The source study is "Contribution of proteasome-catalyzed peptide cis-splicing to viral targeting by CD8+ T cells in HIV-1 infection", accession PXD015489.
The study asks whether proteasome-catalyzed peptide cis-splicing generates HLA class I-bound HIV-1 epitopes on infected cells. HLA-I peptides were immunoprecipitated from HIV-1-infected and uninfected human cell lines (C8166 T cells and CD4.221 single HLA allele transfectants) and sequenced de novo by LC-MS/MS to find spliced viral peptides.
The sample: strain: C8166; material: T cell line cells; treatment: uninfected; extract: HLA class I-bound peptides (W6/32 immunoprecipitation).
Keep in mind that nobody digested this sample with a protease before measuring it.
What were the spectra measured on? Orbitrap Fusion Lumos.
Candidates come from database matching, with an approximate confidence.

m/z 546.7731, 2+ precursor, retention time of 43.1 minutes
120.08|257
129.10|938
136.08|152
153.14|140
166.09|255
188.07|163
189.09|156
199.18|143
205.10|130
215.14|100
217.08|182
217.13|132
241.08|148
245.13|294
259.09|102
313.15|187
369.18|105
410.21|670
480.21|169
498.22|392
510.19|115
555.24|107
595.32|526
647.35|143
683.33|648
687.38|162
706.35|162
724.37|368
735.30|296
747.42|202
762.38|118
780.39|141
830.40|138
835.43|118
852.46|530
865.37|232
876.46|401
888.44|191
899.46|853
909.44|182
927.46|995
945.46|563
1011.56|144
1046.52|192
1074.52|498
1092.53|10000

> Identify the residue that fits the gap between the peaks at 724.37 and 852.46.
Observed 128.09, residue mass 128.09, matched to lysine (K).

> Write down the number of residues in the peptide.
9 residues in total.

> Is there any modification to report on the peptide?
Yes, cyclisation to pyroglutamate on the N-terminus.

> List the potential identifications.
(-17.03)-QEKEGKPFF (confidence 99%)

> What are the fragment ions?
120.08 [immonium F], 166.09 [y1], 241.08 [b2], 313.15 [y2], 369.18 [b3], 410.21 [y3], 480.21 [b4-H2O], 498.22 [b4], 555.24 [b5], 595.32 [y5], 683.33 [b6], 706.35 [y6-H2O], 724.37 [y6], 762.38 [b7-H2O], 780.39 [b7], 835.43 [y7-NH3], 852.46 [y7], 899.46 [a8], 909.44 [b8-H2O], 927.46 [b8], 1092.53 [precursor]